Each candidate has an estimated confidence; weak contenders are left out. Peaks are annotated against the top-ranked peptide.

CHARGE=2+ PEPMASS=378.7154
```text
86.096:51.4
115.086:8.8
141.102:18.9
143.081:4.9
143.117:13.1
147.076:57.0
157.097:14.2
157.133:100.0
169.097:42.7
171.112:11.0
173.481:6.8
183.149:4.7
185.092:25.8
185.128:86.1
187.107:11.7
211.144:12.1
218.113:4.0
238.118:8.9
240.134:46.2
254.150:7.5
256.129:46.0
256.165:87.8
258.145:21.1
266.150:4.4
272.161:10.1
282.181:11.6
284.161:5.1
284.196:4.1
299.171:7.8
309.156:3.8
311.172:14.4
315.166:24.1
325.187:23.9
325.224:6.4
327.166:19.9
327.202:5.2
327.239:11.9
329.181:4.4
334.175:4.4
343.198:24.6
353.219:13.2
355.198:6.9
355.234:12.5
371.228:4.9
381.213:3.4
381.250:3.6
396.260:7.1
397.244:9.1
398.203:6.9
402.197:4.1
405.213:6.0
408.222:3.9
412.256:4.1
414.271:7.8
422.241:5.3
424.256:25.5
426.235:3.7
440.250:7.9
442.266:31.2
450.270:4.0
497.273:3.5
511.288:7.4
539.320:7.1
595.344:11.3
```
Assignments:
147.076 → y2 +AG
218.113 → y3 +A
315.166 → y4 +P
402.197 → y5 +S
185.128 → b2 +AL
256.165 → b3 +A
355.234 → b4 +V
442.266 → b5 +S
539.320 → b6 +P
424.256 → b5-H2O
157.133 → a2
327.239 → a4
414.271 → a5
115.086 → internal-AA-CO
141.102 → internal-PA-CO
143.081 → internal-AA
143.117 → internal-AV-CO
157.097 → internal-SP-CO
169.097 → internal-PA
171.112 → internal-AV
185.092 → internal-SP
187.107 → internal-VS
238.118 → internal-SPA-H2O
240.134 → internal-PAA
256.129 → internal-SPA
258.145 → internal-AVS
266.150 → internal-VSP-H2O
284.161 → internal-VSP
284.196 → internal-LAV
327.166 → internal-SPAA
355.198 → internal-AVSP
371.228 → internal-LAVS
86.096 → immonium L/I
Top candidate: ALAVSPAAG (0.95)
Formula: C33H57N9O11 | Calculated mass: 755.4178 Da | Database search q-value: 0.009 | Source protein: Cystatin-C (CST3, P01034) | Taxon: Homo sapiens | Measured neutral mass: 755.416 Da

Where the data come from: Taxon: Homo sapiens. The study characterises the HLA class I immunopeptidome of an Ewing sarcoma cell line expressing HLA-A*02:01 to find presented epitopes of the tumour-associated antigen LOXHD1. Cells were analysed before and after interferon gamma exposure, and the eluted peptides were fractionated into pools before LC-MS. Protease treatment was omitted before the peptides were measured. These spectra were measured on Orbitrap Fusion.